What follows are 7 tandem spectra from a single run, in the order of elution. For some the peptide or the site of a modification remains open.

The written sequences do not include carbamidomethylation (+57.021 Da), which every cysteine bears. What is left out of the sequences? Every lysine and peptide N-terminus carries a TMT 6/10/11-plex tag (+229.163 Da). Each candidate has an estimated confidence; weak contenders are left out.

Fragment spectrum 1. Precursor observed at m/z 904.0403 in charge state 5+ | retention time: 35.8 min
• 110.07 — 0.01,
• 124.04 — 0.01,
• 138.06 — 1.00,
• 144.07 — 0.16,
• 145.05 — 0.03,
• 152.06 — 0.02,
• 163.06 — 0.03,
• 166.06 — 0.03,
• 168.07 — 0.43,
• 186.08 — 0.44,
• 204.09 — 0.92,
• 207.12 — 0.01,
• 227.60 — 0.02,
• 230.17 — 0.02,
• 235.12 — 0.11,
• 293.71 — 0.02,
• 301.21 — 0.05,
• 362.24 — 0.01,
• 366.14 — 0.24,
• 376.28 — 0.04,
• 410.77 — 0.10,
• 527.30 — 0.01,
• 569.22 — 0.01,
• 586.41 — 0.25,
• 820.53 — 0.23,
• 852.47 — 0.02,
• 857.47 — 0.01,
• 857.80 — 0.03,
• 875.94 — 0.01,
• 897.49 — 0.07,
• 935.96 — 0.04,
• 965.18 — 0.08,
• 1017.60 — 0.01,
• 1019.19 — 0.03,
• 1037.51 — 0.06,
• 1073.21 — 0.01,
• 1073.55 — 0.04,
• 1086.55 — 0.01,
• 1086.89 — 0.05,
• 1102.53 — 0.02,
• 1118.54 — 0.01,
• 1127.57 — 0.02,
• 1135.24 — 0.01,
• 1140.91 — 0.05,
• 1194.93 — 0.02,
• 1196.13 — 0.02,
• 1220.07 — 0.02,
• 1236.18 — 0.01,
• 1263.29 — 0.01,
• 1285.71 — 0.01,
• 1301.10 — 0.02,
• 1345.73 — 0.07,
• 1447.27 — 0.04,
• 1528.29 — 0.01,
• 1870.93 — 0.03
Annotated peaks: y1 +K = 376.28 | y3 +PI = 586.41 | y3++ = 293.71 | y4++ +H = 362.24 | y5 +P = 820.53 | y5++ = 410.77 | b1 +A = 301.21 | b3 +PE = 527.30 | b6 +PVE = 852.47 | HexNAc fragment oxonium = 138.06 | HexNAc fragment oxonium = 144.07 | HexNAc-2H2O oxonium = 168.07 | HexNAc-H2O oxonium = 186.08 | HexNAc oxonium = 204.09 | HexHexNAc oxonium = 366.14 | Y1+++ = 897.49 | Y2+++ = 965.18 | Y3+++ = 1019.19 | Y4+++ = 1073.21 | Y1++ = 1345.73 | Y2++ = 1447.27 | Y3++ = 1528.29 | internal PH-CO = 207.12 | internal PH = 235.12 | Imm-H = 110.07 | whole tag = 230.17 | Y4+++ iso1 = 1073.55
Putative peptide: APEPVEIRENSTDPHPIK plus an N-glycan near 2029 Da; its composition is open [0.90]

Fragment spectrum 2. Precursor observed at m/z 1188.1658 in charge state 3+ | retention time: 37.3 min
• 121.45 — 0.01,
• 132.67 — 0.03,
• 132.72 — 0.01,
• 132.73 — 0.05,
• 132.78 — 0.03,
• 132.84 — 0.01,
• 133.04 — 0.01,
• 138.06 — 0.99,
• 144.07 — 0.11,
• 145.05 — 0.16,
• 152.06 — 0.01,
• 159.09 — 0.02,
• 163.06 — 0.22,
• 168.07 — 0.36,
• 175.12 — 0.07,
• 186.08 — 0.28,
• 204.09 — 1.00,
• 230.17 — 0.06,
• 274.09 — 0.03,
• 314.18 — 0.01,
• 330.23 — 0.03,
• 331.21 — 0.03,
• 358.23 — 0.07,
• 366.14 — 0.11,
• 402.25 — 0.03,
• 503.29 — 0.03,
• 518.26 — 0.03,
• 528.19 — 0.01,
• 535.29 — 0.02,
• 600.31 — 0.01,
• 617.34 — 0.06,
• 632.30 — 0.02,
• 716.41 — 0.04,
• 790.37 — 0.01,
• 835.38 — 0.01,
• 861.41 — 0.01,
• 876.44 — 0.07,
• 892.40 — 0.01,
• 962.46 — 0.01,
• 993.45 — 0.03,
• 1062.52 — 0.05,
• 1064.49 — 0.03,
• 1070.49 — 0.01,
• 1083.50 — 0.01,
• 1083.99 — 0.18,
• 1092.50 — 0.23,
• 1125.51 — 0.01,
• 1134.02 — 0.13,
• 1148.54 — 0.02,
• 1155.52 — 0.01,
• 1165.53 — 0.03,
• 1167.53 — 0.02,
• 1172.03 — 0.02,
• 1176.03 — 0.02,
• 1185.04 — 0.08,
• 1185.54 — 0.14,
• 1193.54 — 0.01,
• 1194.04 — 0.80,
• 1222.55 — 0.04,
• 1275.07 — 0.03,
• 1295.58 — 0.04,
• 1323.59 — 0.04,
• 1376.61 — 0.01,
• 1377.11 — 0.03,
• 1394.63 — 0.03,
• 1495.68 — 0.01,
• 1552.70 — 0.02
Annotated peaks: y1 +R = 175.12 | y3 +GV = 331.21 | y4 +A = 402.25 | y5 +T = 503.29 | y6 +N = 617.34 | y7 +V = 716.41 | y8 +C = 876.44 | y9 +W = 1062.52 | y10 +C = 1222.55 | y11 +T = 1323.59 | y12 +A = 1394.63 | y13 +T = 1495.68 | y14 +G = 1552.70 | b1 +Q = 358.23 | b2 +C = 518.26 | b3 +N = 632.30 | b5 +GT = 790.37 | b6 +A = 861.41 | b7 +T = 962.46 | y3-NH3 = 314.18 | y6-NH3 = 600.31 | y12-H2O = 1376.61 | a1 = 330.23 | HexNAc fragment oxonium = 138.06 | HexNAc fragment oxonium = 144.07 | HexNAc-2H2O oxonium = 168.07 | HexNAc-H2O oxonium = 186.08 | HexNAc oxonium = 204.09 | HexHexNAc oxonium = 366.14 | Hex2HexNAc oxonium = 528.19 | Y0++ = 1092.50 | Y1++ = 1194.04 | Y2++ = 1295.58 | Imm-C(cam) = 133.04 | Imm-W = 159.09 | whole tag = 230.17
Putative peptide: QCN(+1378.48)GTATCWCVNTAGVR [0.90]
Protein match: Epithelial cell adhesion molecule (Epcam, Q99JW5)

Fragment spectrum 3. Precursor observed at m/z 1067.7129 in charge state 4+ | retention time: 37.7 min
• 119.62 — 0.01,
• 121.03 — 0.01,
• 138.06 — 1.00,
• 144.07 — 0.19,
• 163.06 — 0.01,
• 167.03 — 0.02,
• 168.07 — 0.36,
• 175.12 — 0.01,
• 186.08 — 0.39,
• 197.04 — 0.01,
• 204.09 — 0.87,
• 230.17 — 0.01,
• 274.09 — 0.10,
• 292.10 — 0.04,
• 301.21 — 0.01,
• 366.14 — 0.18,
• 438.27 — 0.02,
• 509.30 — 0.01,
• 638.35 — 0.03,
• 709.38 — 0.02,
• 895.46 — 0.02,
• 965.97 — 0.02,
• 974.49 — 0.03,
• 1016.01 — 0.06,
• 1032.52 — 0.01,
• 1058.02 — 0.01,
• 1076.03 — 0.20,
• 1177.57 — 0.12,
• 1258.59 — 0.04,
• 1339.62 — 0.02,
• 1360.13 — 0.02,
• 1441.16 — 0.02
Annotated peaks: y1 +R = 175.12 | b1 +A = 301.21 | b2 +H = 438.27 | b3 +A = 509.30 | b4 +E = 638.35 | b5 +A = 709.38 | b6 +W = 895.46 | b7 +H = 1032.52 | HexNAc fragment oxonium = 138.06 | HexNAc fragment oxonium = 144.07 | HexNAc-2H2O oxonium = 168.07 | HexNAc-H2O oxonium = 186.08 | HexNAc oxonium = 204.09 | NeuAc-H2O oxonium = 274.09 | NeuAc oxonium = 292.10 | HexHexNAc oxonium = 366.14 | Y0++ = 974.49 | Y1++ = 1076.03 | Y2++ = 1177.57 | Y3++ = 1258.59 | Y4++ = 1339.62 | whole tag = 230.17
Putative peptide: AHAEAWHLYN(+2319.84)STYR [0.90]
Protein match: Lactase/phlorizin hydrolase (Lct, F8VPT3)

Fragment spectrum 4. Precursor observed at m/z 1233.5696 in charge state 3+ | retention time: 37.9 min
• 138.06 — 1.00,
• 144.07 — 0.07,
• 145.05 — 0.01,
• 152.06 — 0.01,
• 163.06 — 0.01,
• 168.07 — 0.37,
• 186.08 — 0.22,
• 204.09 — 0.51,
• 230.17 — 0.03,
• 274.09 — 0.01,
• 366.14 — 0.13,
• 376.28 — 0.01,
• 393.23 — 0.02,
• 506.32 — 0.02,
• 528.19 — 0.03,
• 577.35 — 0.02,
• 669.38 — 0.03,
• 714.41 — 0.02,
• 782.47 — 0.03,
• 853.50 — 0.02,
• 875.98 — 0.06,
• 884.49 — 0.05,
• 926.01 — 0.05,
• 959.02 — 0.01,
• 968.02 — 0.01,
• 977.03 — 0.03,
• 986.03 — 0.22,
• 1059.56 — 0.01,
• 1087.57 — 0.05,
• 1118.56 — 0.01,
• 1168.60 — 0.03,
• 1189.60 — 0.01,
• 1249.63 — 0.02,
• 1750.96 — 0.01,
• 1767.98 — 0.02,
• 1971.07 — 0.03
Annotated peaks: y1 +K = 376.28 | y3 +SN = 577.35 | y4 +H = 714.41 | b1 +Y = 393.23 | b2 +L = 506.32 | b3 +Y = 669.38 | b4 +L = 782.47 | b5 +A = 853.50 | HexNAc fragment oxonium = 138.06 | HexNAc fragment oxonium = 144.07 | HexNAc-2H2O oxonium = 168.07 | HexNAc-H2O oxonium = 186.08 | HexNAc oxonium = 204.09 | HexHexNAc oxonium = 366.14 | Hex2HexNAc oxonium = 528.19 | Y0++ = 884.49 | Y1++ = 986.03 | Y2++ = 1087.57 | Y3++ = 1168.60 | Y4++ = 1249.63 | Y0 = 1767.98 | Y1 = 1971.07 | whole tag = 230.17
Putative peptide: YLYLASNHSNK carrying about 1931 Da of N-glycan of unsettled composition [0.90]

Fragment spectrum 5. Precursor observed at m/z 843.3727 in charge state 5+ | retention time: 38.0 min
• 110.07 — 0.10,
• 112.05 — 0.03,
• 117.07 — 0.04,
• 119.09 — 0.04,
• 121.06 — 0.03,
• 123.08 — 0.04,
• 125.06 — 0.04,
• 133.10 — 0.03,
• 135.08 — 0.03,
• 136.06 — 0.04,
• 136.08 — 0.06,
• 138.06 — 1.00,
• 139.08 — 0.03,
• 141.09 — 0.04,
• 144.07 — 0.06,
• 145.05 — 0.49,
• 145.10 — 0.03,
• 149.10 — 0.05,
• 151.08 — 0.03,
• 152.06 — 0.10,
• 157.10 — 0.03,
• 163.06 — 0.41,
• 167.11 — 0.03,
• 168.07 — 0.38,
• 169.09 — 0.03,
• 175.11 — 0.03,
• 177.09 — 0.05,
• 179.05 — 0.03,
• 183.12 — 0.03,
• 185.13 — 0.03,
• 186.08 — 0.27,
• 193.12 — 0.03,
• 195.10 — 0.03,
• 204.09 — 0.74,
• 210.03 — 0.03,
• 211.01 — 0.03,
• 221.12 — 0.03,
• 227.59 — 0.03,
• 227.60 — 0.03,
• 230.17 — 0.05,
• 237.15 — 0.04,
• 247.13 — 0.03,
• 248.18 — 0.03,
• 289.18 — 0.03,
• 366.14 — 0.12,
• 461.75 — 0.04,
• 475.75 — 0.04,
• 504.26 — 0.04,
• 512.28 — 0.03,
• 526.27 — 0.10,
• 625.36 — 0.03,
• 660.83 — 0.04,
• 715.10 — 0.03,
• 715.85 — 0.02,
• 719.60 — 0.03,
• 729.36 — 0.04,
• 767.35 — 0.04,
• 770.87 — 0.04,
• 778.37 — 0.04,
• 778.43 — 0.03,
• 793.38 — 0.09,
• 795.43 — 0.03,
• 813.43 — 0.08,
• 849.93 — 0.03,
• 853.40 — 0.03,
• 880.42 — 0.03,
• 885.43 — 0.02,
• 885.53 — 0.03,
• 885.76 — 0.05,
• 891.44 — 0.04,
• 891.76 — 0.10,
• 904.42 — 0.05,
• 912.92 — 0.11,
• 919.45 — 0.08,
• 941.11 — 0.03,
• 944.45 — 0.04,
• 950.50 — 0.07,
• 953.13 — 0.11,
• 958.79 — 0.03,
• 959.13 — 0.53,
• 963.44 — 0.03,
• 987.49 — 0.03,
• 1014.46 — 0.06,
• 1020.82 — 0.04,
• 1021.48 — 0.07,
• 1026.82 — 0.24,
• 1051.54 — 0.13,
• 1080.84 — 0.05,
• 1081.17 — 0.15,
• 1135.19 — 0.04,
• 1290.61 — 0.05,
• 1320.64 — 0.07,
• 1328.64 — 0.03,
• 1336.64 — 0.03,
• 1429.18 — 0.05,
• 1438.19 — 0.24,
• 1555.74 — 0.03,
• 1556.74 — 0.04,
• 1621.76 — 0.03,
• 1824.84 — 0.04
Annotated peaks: y14 = 1621.76 | b3 +FTF = 625.36 | b5 +TS = 813.43 | b6 +H = 950.50 | b6++ = 475.75 | b7 +T = 1051.54 | b7++ = 526.27 | b10 +PGD = 1320.64 | b10++ = 660.83 | b11++ +H = 729.36 | b12++ +Q = 793.38 | b13++ +I = 849.93 | y15-NH3++ = 853.40 | b5-H2O = 795.43 | HexNAc fragment oxonium = 138.06 | HexNAc fragment oxonium = 144.07 | HexNAc-2H2O oxonium = 168.07 | HexNAc-H2O oxonium = 186.08 | HexNAc oxonium = 204.09 | HexHexNAc oxonium = 366.14 | Y1++++ = 719.60 | Y0+++ = 891.44 | Y1+++ = 959.13 | Y2+++ = 1026.82 | Y3+++ = 1080.84 | Y0++ = 1336.64 | Y1++ = 1438.19 | Imm-H = 110.07 | whole tag = 230.17 | Y0+++ iso1 = 891.76 | Y3+++ iso1 = 1081.17
Putative peptide: FTFTSHTPGDHQICLHSN(+1540.53)STR [0.90]
Protein match: Transmembrane emp24 domain-containing protein 4 (Tmed4, Q8R1V4)

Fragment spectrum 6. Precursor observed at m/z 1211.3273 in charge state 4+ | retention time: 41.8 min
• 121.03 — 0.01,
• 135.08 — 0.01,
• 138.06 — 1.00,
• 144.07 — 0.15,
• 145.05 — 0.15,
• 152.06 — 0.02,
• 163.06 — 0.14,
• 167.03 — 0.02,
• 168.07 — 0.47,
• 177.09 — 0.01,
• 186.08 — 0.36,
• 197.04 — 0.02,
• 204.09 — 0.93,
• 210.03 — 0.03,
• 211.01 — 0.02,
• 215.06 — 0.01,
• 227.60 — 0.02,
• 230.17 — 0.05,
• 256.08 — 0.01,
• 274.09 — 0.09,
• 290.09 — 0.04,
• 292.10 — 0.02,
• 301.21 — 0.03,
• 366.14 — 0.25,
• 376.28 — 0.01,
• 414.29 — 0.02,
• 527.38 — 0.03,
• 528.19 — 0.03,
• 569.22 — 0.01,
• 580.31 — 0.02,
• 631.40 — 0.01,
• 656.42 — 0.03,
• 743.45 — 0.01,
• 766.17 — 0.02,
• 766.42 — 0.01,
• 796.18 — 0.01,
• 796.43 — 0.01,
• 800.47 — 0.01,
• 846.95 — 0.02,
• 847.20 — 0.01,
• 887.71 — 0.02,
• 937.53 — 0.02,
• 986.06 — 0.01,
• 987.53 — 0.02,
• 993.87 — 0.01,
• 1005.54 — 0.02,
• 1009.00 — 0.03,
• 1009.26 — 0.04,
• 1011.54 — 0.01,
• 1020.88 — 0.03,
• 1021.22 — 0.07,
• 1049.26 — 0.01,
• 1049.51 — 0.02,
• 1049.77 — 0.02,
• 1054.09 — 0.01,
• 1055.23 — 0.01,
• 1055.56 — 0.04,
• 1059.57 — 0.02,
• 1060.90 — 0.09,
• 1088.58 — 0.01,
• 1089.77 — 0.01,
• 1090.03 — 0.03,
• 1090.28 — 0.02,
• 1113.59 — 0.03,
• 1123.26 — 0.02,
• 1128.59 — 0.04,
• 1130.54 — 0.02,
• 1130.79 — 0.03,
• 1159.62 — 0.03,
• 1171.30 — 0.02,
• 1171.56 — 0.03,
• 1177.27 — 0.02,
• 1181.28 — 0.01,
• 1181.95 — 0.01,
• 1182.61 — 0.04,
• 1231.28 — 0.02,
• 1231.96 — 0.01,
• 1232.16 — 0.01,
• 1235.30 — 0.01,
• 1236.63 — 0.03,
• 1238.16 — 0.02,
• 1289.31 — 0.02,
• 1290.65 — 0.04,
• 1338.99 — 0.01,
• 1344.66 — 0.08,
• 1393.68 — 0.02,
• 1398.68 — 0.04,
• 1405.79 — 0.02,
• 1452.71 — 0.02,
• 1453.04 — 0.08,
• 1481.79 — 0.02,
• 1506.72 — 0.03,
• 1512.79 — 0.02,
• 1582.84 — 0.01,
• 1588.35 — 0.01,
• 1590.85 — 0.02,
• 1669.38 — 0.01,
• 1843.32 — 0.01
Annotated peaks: b1 +A = 301.21 | b2 +I = 414.29 | b3 +L = 527.38 | b4 +E = 656.42 | b5 +S = 743.45 | b6 +G = 800.47 | b9 +SSN = 1088.58 | b10 +A = 1159.62 | b16++ = 1054.09 | HexNAc fragment oxonium = 138.06 | HexNAc fragment oxonium = 144.07 | HexNAc-2H2O oxonium = 168.07 | HexNAc-H2O oxonium = 186.08 | HexNAc oxonium = 204.09 | HexHexNAc oxonium = 366.14 | Hex2HexNAc oxonium = 528.19 | Y1+++ = 1060.90 | Y2+++ = 1128.59 | Y3+++ = 1182.61 | Y4+++ = 1236.63 | Y5+++ = 1290.65 | Y1++ = 1590.85 | whole tag = 230.17
Putative peptide: AILESGSSNAPWAVKHPEEARNR, glycosylated (about 1865 Da of glycan, composition uncertain) [0.90]

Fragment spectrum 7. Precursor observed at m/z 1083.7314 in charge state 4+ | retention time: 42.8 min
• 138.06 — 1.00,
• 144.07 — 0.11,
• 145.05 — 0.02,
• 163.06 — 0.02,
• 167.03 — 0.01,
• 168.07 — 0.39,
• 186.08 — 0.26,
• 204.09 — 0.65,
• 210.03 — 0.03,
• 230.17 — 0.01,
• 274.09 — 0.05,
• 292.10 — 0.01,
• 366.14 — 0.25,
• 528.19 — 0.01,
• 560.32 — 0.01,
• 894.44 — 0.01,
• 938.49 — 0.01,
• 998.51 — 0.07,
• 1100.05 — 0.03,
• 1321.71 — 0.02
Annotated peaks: nothing assigned
Putative peptide: unknown

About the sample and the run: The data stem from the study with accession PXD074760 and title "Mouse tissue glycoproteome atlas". This sample is of Mus musculus origin. This study builds a tissue-resolved N-glycoproteome and proteome atlas of adult male and female C57BL/6N mice across 19 tissues to find sex-linked glycosylation differences. For each tissue, digests from five male and five female mice plus a pooled reference were TMT11plex-labelled, then analysed as HILIC-enriched glycopeptide and unenriched peptide fractions. Sample details: strain: C57BL/6N; material: small intestine; extract: glycopeptide enriched (ZIC-HILIC); sex: 5 male and 5 female mice plus pooled reference in one TMT set. Proteins were subjected to digestion with trypsin. These are HCD spectra acquired on Orbitrap Exploris 240.